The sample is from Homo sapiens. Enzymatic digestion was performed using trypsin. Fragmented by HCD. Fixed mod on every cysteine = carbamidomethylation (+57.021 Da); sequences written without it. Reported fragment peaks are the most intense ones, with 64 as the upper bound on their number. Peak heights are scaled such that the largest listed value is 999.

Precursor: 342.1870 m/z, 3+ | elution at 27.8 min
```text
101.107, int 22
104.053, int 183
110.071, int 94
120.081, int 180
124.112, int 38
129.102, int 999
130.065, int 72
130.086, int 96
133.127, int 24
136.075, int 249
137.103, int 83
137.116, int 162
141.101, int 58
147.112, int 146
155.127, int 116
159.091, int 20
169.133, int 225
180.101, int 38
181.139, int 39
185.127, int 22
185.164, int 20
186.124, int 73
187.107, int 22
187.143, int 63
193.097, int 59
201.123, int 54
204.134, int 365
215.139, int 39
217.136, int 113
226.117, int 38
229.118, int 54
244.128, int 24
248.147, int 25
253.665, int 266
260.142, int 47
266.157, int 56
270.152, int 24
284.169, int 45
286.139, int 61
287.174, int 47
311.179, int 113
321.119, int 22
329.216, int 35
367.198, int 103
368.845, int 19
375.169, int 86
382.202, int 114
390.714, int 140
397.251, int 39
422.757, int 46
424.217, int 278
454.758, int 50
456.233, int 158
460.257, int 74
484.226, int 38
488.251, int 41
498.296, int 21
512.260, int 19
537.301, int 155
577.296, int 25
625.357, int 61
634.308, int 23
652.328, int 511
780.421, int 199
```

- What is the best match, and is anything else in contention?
  LMKDLGYGK
Probability: 0.99

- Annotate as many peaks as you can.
  147.112: y1
204.134: y2
367.198: y3
424.217: y4
537.301: y5
652.328: y6
780.421: y7
390.714: y7^2+
456.233: y8^2+
488.251: b4
129.102: y1-H2O
130.086: y1-NH3
186.124: y2-H2O
187.107: y2-NH3
382.202: y7-NH3^2+
217.136: a2
460.257: a4
201.123: int(DL-CO)
229.118: int(DL)
244.128: int(KD)
260.142: int(MK)
286.139: int(DLG)
375.169: int(MKD)
101.107: immonium K
104.053: immonium M
136.075: immonium Y

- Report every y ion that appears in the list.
  y1, y2, y3, y4, y5, y6, y7 and y8.

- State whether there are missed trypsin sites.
  Yes, 1: after K3.

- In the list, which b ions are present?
  b4.

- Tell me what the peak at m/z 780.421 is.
  m/z 780.421 = y7; the last 7 residues (KDLGYGK), charge 1+.